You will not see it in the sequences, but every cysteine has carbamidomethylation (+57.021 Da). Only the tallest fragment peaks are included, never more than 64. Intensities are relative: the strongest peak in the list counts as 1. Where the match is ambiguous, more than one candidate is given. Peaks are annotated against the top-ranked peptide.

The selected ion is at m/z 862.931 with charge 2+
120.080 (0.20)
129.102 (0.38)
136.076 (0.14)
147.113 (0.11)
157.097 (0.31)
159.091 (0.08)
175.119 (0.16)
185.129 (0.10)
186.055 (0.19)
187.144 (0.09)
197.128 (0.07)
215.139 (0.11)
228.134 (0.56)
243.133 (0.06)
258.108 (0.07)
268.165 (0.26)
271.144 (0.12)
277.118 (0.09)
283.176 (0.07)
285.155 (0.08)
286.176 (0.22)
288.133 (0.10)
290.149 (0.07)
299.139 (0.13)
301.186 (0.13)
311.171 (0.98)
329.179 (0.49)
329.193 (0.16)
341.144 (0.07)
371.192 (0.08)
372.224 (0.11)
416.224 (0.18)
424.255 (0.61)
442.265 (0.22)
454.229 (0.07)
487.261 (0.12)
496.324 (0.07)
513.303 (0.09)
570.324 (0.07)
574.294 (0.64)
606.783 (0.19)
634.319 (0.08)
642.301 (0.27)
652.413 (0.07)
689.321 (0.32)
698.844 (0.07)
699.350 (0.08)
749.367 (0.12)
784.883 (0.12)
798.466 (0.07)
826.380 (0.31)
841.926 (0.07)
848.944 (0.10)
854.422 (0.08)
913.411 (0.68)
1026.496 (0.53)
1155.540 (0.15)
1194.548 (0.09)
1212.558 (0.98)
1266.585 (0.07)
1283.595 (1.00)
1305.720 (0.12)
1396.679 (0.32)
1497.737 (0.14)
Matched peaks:
175.12	y1 +R
329.19	y3 +PG
416.22	y4 +S
487.26	y5 +A
574.29	y6 +S
689.32	y7 +D
826.38	y8 +H
913.41	y9 +S
1026.50	y10 +L
1155.54	y11 +E
1212.56	y12 +G
606.78	y12^2
1283.60	y13 +A
642.30	y13^2
1497.74	y15 +TL
749.37	y15^2
784.88	y16^2 +A
157.10	b1 +[Carbamyl]-L
228.13	b2 +A
329.18	b3 +T
442.27	b4 +L
513.30	b5 +A
570.32	b6 +G
1396.68	b14
698.84	b14^2
1194.55	y12-18
311.17	b3-18
424.26	b4-18
129.10	a1
301.19	a3
854.42	precursor-17^2
185.13	internal-LA
187.14	internal-TL-28
197.13	internal-TL-18
215.14	internal-TL
243.13	internal-EL
258.11	internal-AGE
268.17	internal-ATL-18
286.18	internal-ATL
371.19	internal-LAGE
699.35	b14^2 M+1
Peptide: [Carbamyl]-LATLAGELSHDSASPGR (firm, 99%)
PTMs: carbamylation on the N-terminus
Monoisotopic mass: 1723.8489 Da
Intensity explained: 84%
Bonds covered: 15 of 16
Protein: EMILIN-3 (EMILIN3, Q9NT22)
Protein positions: 481-497
Precursor neutral mass: 1723.847 Da
Residues whose order the peaks leave open: P15-G16

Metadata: Sample source (organism): Homo sapiens. The sample: clinical group: histologically normal; time: fetal; material: ovary; extract: basic reversed-phase peptide fractionation; method: basic reversed-phase fractionation, LTQ Orbitrap Elite; fraction: 23. Proteolysis: trypsin. Frag. method: HCD.